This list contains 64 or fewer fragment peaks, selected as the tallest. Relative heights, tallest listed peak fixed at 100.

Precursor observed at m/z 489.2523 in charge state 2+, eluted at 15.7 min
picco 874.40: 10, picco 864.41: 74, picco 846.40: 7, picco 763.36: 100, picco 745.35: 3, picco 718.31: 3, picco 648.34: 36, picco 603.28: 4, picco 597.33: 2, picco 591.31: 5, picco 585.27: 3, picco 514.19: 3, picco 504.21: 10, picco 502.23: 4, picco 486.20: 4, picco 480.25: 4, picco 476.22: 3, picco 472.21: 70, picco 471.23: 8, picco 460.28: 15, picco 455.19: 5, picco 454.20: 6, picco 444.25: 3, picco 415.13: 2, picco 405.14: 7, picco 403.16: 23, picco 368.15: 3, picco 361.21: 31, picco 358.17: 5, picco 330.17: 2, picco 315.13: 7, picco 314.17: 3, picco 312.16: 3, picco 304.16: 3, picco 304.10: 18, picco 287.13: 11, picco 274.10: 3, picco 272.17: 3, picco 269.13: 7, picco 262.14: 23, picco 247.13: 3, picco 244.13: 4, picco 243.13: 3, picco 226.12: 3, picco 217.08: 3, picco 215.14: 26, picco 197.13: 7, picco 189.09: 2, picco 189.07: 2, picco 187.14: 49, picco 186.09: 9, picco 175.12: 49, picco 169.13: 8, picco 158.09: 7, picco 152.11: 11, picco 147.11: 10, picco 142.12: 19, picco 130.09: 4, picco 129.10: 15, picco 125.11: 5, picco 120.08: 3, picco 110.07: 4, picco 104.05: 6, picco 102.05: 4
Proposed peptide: LTDGMVVDK (99%)
Modifications: none
Calculated monoisotopic mass: 976.4899 Da
Precursor mass error: +0.1 ppm
Bond coverage: 8 of 8
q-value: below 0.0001
From protein: Glycoside hydrolase family 31 (Amuc_1008, B2UQU9)
Position in protein: 1296-1304
Precursor neutral mass: 976.490 Da
Explained peaks:
picco 874.40: 10 = ?, picco 864.41: 74 = y8, picco 846.40: 7 = y8-18, picco 763.36: 100 = y7, picco 745.35: 3 = y7-18, picco 718.31: 3 = ?, picco 648.34: 36 = y6, picco 603.28: 4 = ?, picco 597.33: 2 = ?, picco 591.31: 5 = y5, picco 585.27: 3 = ?, picco 514.19: 3 = ?, picco 504.21: 10 = ?, picco 502.23: 4 = ?, picco 486.20: 4 = ?, picco 480.25: 4 = parent-18^2+, picco 476.22: 3 = ?, picco 472.21: 70 = ?, picco 471.23: 8 = ?, picco 460.28: 15 = y4, picco 455.19: 5 = ?, picco 454.20: 6 = ?, picco 444.25: 3 = ?, picco 415.13: 2 = ?, picco 405.14: 7 = int. TDGM, picco 403.16: 23 = int. DGMV, picco 368.15: 3 = ?, picco 361.21: 31 = y3, picco 358.17: 5 = ?, picco 330.17: 2 = b3, picco 315.13: 7 = ?, picco 314.17: 3 = int. VVD, picco 312.16: 3 = b3-18, picco 304.16: 3 = ?, picco 304.10: 18 = int. DGM, picco 287.13: 11 = ?, picco 274.10: 3 = int. TDG, picco 272.17: 3 = ?, picco 269.13: 7 = ?, picco 262.14: 23 = y2, picco 247.13: 3 = ?, picco 244.13: 4 = y2-18, picco 243.13: 3 = ?, picco 226.12: 3 = ?, picco 217.08: 3 = int. TD, picco 215.14: 26 = b2, picco 197.13: 7 = b2-18, picco 189.09: 2 = int. TD-28, picco 189.07: 2 = int. GM, picco 187.14: 49 = a2, picco 186.09: 9 = ?, picco 175.12: 49 = ?, picco 169.13: 8 = ?, picco 158.09: 7 = ?, picco 152.11: 11 = ?, picco 147.11: 10 = y1, picco 142.12: 19 = ?, picco 130.09: 4 = y1-17, picco 129.10: 15 = y1-18, picco 125.11: 5 = ?, picco 120.08: 3 = ?, picco 110.07: 4 = ?, picco 104.05: 6 = imm(M), picco 102.05: 4 = ?

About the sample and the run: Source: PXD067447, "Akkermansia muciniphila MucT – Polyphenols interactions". Species sampled: Akkermansia muciniphila ATCC BAA-835. Sample details: strain: MucT (ATCC BAA-835); material: cells; medium: basal medium; treatment: vehicle control; time: 21 h. Proteins were subjected to digestion with trypsin. Acquisition: HCD on Orbitrap Exploris 480.